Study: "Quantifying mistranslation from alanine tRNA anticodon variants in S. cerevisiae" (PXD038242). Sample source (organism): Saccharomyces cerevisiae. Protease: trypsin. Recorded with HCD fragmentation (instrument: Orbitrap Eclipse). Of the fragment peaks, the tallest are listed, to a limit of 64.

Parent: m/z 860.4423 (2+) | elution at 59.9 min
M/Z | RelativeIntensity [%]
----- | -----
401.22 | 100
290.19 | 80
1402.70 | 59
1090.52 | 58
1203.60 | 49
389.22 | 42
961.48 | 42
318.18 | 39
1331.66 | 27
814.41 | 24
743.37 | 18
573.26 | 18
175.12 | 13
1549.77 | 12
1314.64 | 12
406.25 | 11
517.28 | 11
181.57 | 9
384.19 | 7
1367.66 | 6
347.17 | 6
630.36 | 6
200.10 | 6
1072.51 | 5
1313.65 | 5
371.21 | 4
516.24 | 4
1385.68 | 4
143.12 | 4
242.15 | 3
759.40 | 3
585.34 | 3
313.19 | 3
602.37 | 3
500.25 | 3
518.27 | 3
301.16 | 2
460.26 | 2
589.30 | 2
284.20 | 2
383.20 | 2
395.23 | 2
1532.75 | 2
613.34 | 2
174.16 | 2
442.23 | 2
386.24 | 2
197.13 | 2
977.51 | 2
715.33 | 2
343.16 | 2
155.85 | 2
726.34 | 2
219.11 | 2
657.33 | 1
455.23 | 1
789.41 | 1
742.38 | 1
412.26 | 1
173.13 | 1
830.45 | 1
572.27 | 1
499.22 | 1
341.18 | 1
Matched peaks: 143.12 a1+, 175.12 y1+, 200.10 int AQ, 219.11 int FA, 242.15 int QL, 290.19 a2+, 301.16 b2-NH3+, 313.19 int AQL, 318.18 b2+, 343.16 int K[Acetyl]GD, 347.17 int FAQ, 371.21 b3-H2O+, 383.20 y3-H2O+, 384.19 y3-NH3+, 389.22 b3+, 401.22 y3+, 442.23 int AQLE, 460.26 int FAQL, 499.22 y4-NH3+, 500.25 b4-NH3+, 516.24 y4+, 517.28 b4+, 573.26 y5+, 602.37 a5+, 613.34 b5-NH3+, 630.36 b5+, 657.33 y11-H2O++, 726.34 y6-NH3+, 742.38 b6-NH3+, 743.37 y6+, 759.40 b6+, 814.41 y7+, 961.48 y8+, 977.51 b8+, 1072.51 y9-H2O+, 1090.52 y9+, 1203.60 y10+, 1313.65 y11-H2O+, 1314.64 y11-NH3+, 1331.66 y11+, 1385.68 y12-NH3+, 1402.70 y12+, 1532.75 y13-NH3+, 1549.77 y13+
Candidate: K[Acetyl]FAQLEFAK[Acetyl]GDPER (very likely)
Modifications: acetylation on K1 and acetylation on K9 | Precursor error: +4.2 ppm | Intensity explained: 92% | Backbone bonds with an ion: 12 of 13 | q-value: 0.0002 | From protein: rRNA biogenesis protein RRP5 (RRP5, Q05022) | Residues: 1623-1636 | Measured neutral mass: 1718.870 Da | Residues whose order the peaks leave open: P12-E13